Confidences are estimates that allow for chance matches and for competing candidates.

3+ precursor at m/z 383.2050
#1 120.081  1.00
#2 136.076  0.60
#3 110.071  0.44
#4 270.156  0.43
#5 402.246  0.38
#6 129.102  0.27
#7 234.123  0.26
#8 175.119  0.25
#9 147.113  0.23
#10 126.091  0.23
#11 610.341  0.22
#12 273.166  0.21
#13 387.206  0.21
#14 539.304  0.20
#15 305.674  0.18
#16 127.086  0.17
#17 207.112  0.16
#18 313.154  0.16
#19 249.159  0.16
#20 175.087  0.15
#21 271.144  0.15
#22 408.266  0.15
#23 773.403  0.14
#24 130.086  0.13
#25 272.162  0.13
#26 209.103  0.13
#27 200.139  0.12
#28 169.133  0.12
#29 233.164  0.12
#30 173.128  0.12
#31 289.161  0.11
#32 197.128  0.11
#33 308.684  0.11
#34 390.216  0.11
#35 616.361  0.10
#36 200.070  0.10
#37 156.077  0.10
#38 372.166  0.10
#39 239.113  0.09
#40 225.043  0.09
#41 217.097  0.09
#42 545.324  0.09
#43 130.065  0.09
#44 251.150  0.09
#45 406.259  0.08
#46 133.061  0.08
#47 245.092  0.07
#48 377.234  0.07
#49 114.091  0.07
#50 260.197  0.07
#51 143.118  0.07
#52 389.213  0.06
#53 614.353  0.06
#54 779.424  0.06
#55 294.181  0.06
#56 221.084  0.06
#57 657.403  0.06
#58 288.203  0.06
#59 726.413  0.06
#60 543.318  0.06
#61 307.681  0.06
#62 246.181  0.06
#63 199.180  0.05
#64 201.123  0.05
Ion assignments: imm(H) at 110.071, imm(F) at 120.081, imm(Y) at 136.076, y1 at 175.119, AH internal at 209.103, a2 at 234.123, b2-NH3 at 245.092, HL internal at 251.150, y4++ at 270.156, y2 at 289.161, y5++ at 305.674, YAH internal at 372.166, y6++ at 387.206, y3 at 402.246, y4 at 539.304, y5 at 610.341, y6 at 773.403
Candidate: NFIYAHLNR
Confidence in the match: 99%
Calculated monoisotopic mass: 1146.5934 Da
Error: -0.2 ppm
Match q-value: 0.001
Measured neutral mass: 1146.593 Da
Peptide ends: one end was not made by the enzyme
Residues whose order the peaks leave open: N1-I3

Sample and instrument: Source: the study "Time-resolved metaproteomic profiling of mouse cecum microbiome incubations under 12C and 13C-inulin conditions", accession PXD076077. Enzymatic digestion was performed using trypsin. Instrument used: Orbitrap Fusion. Fragmentation used: HCD.